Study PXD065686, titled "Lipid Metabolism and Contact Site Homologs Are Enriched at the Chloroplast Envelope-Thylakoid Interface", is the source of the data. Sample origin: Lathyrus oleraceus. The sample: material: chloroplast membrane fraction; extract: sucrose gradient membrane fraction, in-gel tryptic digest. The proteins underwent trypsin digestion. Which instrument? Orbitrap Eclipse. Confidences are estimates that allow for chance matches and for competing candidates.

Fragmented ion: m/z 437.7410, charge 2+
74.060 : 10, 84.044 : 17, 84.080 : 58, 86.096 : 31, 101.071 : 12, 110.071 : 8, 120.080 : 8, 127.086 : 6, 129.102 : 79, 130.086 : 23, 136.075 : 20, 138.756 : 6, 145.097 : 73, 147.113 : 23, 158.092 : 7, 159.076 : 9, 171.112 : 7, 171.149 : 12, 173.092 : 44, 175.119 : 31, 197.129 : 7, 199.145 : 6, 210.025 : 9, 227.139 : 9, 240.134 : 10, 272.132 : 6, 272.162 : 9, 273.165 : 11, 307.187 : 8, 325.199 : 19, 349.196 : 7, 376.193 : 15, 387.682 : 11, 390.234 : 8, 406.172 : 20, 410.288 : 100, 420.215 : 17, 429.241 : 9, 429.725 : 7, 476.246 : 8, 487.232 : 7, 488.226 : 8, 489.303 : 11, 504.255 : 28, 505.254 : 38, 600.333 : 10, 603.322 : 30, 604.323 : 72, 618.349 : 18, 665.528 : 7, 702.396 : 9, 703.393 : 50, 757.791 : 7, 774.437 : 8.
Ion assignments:
y1 175.119
y3 376.193
y4 504.255
y5 603.322
y6 702.396
b2 173.092
b3 272.162
y1-NH3 158.092
y2-NH3 272.132
y4-NH3 487.232
a1 74.060
a2 145.097
immonium Q-NH3 84.044
immonium Q 101.071
Candidate: TAVVQSNR - very high
Precursor error: +0.7 ppm; Intensity explained: 27%; Bonds covered: 5 of 7; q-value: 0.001; Organism: Pisum sativum; Measured neutral mass: 873.467 Da; Order taken from the database: T1-A2, S6-N7